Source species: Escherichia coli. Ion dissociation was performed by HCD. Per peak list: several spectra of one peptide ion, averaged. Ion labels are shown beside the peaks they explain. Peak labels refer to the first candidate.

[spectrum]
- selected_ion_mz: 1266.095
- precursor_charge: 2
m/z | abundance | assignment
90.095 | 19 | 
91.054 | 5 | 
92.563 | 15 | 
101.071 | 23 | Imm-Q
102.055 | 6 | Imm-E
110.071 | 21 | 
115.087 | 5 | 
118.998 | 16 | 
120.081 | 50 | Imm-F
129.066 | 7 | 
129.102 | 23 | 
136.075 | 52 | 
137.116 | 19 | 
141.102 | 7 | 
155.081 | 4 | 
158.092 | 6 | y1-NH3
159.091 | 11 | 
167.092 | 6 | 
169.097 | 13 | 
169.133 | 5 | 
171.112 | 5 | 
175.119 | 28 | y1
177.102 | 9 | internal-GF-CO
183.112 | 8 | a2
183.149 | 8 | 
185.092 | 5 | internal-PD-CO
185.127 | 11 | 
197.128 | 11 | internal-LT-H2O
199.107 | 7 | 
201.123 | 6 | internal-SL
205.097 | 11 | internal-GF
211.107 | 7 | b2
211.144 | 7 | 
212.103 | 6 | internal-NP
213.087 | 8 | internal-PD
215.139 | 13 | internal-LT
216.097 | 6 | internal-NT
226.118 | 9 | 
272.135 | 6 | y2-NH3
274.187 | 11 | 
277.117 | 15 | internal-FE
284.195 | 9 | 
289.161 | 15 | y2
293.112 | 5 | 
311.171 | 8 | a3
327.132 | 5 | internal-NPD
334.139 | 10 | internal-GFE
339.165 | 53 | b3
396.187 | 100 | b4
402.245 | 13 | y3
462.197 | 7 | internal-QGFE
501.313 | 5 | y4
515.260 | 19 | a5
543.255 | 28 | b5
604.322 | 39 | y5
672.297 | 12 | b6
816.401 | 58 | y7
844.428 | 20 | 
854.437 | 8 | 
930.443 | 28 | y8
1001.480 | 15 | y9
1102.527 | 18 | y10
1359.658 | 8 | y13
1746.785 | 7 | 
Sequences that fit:
  Q[Gln->pyro-Glu]VQGFEIN[Deamidated]GNTGSLTANPDCVINR - 85%
  Q[Gln->pyro-Glu]VQGFEINGN[Deamidated]TGSLTANPDCVINR - 10%
The doubt is over which residue is modified.
Chemical formula: C106H167N31O39S | Theoretical neutral mass: 2530.1758 Da | Backbone bonds with an ion: 15 of 23 | Protein match: Penicillin-binding protein activator LpoA (lpoA, P45464) | Organism: Escherichia coli | Order not fixed by the main ion series: Q1-V2, I7-T11, G12-L14, P18-D19